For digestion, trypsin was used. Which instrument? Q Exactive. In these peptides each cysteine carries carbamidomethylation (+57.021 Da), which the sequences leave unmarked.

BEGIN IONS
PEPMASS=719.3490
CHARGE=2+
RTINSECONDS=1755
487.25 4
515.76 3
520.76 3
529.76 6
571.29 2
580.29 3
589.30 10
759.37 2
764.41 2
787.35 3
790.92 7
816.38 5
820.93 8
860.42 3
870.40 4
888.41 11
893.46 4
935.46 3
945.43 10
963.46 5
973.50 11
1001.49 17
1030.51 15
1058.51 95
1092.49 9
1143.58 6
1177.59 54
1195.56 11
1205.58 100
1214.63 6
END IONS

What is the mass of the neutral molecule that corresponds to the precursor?
The m/z less the proton mass (1.00728), all multiplied by 2, is 1436.683 Da.

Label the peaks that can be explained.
[(1195.56, "y11"), (571.29, "b5"), (787.35, "b7 +ES"), (888.41, "b8 +T"), (1001.49, "b9 +L"), (1058.51, "b10 +G"), (529.76, "b10++"), (1205.58, "b11 +F"), (870.40, "b8-H2O"), (520.76, "b10-H2O++"), (860.42, "a8"), (973.50, "a9"), (1030.51, "a10"), (1177.59, "a11")]

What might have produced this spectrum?
LEGDRESTLGFVD
Confidence: 99%

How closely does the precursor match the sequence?
The m/z calculates to 719.3464, so the error is +3.6 ppm.

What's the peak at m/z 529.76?
The ion b10++ gives the peak at m/z 529.76; it corresponds to the first 10 residues (LEGDRESTLG), charge 2+.